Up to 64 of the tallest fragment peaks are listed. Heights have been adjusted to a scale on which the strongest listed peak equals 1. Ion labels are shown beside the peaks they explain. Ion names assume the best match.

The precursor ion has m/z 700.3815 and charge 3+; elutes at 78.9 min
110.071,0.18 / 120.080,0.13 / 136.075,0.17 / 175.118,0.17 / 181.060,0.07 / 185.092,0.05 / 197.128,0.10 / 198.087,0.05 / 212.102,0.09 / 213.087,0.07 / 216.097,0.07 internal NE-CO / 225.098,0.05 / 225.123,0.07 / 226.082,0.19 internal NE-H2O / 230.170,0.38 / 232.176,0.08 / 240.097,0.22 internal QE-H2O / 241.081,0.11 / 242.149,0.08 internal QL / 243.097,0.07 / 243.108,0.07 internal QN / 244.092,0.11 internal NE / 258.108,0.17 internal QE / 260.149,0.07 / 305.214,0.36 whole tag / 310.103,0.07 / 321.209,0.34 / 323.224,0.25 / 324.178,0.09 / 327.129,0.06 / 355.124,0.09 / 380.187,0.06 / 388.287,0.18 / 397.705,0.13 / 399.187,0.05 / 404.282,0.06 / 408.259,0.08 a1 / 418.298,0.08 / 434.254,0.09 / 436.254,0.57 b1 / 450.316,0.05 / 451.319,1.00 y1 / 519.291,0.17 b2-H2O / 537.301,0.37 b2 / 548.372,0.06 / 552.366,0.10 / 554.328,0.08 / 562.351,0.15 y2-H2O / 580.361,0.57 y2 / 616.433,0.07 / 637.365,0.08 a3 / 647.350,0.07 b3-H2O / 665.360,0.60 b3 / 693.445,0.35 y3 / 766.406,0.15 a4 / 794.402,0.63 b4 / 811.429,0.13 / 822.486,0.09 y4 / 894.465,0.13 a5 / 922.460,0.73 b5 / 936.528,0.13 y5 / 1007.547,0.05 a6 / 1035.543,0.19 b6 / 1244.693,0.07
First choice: [TMTpro]-MTQEQLQNELEK[TMTpro]
ID confidence: very strong
PTMs: a TMTpro tag on the N-terminus and a TMTpro tag on K12; Elemental formula: C77[13C]14H153N19[15N]4O30S; Calculated monoisotopic mass: 2098.1226 Da; Backbone bonds with an ion: 11 of 11; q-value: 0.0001; From protein: ELKS/Rab6-interacting/CAST family member 1 (Erc1, Q99MI1); Location: 1071-1082; Protein's organism: Mus musculus; Measured neutral mass: 2098.123 Da

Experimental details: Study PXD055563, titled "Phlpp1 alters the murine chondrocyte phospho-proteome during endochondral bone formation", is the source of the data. Material from Mus musculus was analysed. Conditions of this sample: material: chondrocytes; extract: total protein (unenriched); fraction: 10. Proteins were digested with trypsin. Run on Orbitrap Fusion Lumos.